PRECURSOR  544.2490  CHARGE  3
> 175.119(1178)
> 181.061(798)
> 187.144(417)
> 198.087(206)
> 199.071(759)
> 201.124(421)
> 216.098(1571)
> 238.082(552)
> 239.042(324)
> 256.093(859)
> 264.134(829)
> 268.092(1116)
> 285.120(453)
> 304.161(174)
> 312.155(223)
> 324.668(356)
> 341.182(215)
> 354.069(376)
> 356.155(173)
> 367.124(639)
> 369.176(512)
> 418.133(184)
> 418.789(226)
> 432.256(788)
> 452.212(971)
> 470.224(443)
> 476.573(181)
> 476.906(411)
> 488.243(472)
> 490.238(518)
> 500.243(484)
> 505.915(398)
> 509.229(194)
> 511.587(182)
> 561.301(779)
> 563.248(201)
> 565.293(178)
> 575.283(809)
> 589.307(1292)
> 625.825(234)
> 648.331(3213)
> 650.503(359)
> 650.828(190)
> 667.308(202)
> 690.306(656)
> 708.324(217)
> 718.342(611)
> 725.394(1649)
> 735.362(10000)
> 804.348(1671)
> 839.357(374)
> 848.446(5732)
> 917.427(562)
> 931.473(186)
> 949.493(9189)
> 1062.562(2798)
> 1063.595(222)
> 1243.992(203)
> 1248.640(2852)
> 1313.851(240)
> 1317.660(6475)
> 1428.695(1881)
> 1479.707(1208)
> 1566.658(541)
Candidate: SQS(ph)ADITLSSEKER [confident]
Monoisotopic mass: 1629.7247 Da
Precursor mass error: +0.3 ppm
Share of listed intensity explained: 65%
Bonds covered: 11 of 13
Stretches of unproven order: S1-Q2, D5-I6
Peaks accounted for: y1 +R (175.119), y2 +E (304.161), y3 +K (432.256), y4 +E (561.301), y5 +S (648.331), y5 2+ (324.668), y6 +S (735.362), y7 +L (848.446), y8 +T (949.493), y10 2+ +DI (589.307), y11 +A (1248.640), y12 2+ +S(ph) (708.324), b2 +SQ (216.098), y6-NH3 (718.342), y12-H3PO4 (1317.660), b2-H2O (198.087), b2-NH3 (199.071), b3-H3PO4 (285.120), b4-H3PO4 (356.155), precursor-H3PO4 3+ (511.587), internal-LS (201.124), internal-S(ph)A (239.042), internal-S(ph)AD (354.069)

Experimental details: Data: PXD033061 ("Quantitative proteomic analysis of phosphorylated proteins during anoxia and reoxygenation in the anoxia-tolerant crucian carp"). The sample originates from Carassius carassius. Sample conditions: material: brain; extract: phosphopeptides (TiO2 enrichment). Enzyme used for proteolysis: trypsin. The spectra were recorded on Q Exactive.